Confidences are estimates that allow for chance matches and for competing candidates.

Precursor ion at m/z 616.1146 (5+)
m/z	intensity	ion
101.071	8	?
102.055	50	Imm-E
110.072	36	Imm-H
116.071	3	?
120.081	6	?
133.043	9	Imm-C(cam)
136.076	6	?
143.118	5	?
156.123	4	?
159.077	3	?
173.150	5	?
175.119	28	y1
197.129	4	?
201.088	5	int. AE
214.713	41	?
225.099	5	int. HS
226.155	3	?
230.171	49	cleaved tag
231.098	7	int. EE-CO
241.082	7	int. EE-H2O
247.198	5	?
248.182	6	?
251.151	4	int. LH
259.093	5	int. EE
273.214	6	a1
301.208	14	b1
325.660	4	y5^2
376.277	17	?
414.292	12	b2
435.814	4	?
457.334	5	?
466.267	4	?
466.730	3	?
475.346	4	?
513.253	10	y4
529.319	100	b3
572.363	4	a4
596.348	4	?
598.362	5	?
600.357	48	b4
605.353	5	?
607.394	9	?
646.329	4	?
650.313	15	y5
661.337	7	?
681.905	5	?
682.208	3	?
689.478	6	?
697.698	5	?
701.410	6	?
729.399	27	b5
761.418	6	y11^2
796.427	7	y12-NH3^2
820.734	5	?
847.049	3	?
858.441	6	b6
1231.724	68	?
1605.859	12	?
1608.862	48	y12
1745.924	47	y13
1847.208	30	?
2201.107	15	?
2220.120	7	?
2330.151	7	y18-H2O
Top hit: (+229.16)-ALDAEEEAC(+57.02)LHSC(+57.02)AGK(+229.16)LIHSNHR
Certainty: very high, 99%
Other possibilities: none close
Elemental formula: C123[13C]8H212N38[15N]2O41S2
Explained intensity: 63%
Bonds covered: 12 of 22

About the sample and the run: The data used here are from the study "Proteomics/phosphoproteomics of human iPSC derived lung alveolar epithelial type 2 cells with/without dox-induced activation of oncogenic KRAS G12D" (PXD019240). The specimen is from Homo sapiens. Sample conditions: strain: iPSC line with NKX2-1 GFP and SFTPC tdTomato reporters; material: iPSC-derived alveolar epithelial type 2 cells; genotype: doxycycline-inducible KRAS G12D in AAVS1; extract: whole proteome; tmt mix: doxycycline vs vehicle. Proteolysis was carried out with trypsin. Instrument for these spectra: Q Exactive HF-X. These are deconvoluted peaks, so an ion of higher charge, the precursor included, can appear at its 1+ m/z.